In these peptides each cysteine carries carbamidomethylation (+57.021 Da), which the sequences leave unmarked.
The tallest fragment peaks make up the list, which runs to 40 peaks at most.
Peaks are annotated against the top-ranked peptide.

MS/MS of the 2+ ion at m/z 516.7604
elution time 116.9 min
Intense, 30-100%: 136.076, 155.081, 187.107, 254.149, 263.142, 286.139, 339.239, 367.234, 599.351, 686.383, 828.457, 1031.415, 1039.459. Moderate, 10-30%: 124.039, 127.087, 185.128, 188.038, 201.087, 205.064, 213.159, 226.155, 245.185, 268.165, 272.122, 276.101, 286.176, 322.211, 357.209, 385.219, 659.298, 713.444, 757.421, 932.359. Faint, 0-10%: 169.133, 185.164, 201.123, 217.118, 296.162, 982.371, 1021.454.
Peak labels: 599.351 (y7) | 686.383 (y8) | 757.421 (y9) | 828.457 (y10) | 205.064 (b2) | 276.101 (b3) | 187.107 (y2-NH3) | 286.176 (y3-NH3) | 357.209 (y4-NH3)
Proposed peptide: GM(+15.99)AASPGAAVGK
Est. probability: 90%
Mods: oxidation on M2; Formula: C42H73N13O15S; Calculated monoisotopic mass: 1031.5070 Da; Error: -0.7 ppm; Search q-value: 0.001; Observed mass: 1031.506 Da; Order not shown by the fragments: G1-M2, P6-K12

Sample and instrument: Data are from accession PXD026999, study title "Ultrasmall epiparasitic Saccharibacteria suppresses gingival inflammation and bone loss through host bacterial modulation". Sampled organism(s): Schaalia odontolytica. The digest was prepared with trypsin. The data come from Orbitrap Fusion.